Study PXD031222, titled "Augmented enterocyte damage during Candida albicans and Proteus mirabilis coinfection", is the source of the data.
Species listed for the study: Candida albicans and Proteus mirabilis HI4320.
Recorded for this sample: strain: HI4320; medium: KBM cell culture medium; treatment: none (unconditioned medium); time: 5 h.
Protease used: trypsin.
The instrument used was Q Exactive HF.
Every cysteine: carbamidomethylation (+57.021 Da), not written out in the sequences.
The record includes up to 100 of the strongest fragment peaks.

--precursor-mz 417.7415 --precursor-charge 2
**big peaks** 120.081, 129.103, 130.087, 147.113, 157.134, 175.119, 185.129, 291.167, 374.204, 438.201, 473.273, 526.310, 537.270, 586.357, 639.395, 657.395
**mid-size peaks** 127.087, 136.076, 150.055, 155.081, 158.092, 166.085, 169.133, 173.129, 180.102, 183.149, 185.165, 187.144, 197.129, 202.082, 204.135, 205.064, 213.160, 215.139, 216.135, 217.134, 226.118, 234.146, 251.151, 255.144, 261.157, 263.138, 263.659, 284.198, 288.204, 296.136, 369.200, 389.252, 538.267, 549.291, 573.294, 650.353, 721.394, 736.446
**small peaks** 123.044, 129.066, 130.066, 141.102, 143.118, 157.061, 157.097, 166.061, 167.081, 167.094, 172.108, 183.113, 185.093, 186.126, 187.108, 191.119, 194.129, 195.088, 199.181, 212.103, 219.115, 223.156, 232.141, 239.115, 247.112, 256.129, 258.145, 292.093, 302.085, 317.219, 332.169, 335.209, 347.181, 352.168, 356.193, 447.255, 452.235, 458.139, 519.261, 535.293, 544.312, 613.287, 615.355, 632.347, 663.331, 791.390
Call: IAIVM(ox)GSK
P(correct): 0.99
Calculated mass: 833.4681 Da | Mass error: +0.4 ppm | Matched intensity: 46% | Cleavages seen: 7 of 7 | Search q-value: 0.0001 | Taxon: Proteus mirabilis | Measured neutral mass: 833.468 Da | Stretches of unproven order: none
Fragment matches: 157.134 -> a2+ | 374.204 -> y4-CH4SO+ | 129.103 -> y1-H2O+ | 657.395 -> y7-CH4SO+ | 473.273 -> y5-CH4SO+ | 586.357 -> y6-CH4SO+ | 185.129 -> b2+ | 147.113 -> y1+ | 130.087 -> y1-NH3+ | 291.167 -> y3+ | 526.310 -> b5-H2O+ | 537.270 -> y5+ | 438.201 -> y4+ | 721.394 -> y7+ | 650.353 -> y6+ | 234.146 -> y2+ | 284.198 -> int(AIV) | 216.135 -> y2-H2O+ | 544.312 -> b5+ | 519.261 -> y5-H2O+ | 632.347 -> y6-H2O+